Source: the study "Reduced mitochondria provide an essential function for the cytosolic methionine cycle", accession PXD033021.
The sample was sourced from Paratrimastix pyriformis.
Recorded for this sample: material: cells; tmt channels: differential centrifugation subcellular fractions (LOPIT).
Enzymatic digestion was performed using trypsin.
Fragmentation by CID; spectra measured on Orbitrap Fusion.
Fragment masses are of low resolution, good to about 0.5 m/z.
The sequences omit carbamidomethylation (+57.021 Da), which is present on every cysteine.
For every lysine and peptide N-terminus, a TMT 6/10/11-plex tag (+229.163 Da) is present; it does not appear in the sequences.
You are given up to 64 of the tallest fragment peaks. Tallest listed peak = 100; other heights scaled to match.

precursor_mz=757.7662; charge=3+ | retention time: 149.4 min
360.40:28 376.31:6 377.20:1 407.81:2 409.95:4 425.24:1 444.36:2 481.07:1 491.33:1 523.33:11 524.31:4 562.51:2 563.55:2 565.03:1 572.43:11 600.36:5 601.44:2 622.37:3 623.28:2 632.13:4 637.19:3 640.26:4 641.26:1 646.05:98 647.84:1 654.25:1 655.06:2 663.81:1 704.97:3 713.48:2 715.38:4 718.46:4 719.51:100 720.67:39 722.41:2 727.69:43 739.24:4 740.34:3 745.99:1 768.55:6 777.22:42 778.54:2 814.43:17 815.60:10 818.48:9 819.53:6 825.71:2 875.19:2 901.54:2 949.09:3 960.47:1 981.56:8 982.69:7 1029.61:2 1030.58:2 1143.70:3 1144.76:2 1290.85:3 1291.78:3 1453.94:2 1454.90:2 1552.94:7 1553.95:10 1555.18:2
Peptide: TLGVDVSQNFYVPVFK
Reliability: 99%
Alternatives: -
Modified residues: only the fixed ones
Mass error: +2.3 ppm
Share of listed intensity explained: 86%
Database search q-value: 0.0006
Protein match: Glycoside hydrolase family 25 protein (PAPYR_7846, A0ABQ8UC13)
Observed mass: 2270.277 Da
Cleavage: one end was not made by the enzyme
Fragment matches: 360.40: y4++, 376.31: y1, 377.20: y1 iso1, 409.95: y5++, 523.33: y2, 524.31: y2 iso1, 572.43: b9++, 600.36: b4, 601.44: b4 iso1, 622.37: y3, 646.05: b10++, 715.38: b5, 718.46: b11-H2O++, 719.51: y4, 720.67: y4 iso1, 727.69: b11++, 777.22: b12++, 814.43: b6, 815.60: b6 iso1, 818.48: y5, 819.53: y5 iso1, 901.54: b7, 981.56: y6, 982.69: y6 iso1, 1029.61: b8, 1143.70: b9, 1144.76: b9 iso1, 1290.85: b10, 1291.78: b10 iso1, 1552.94: b12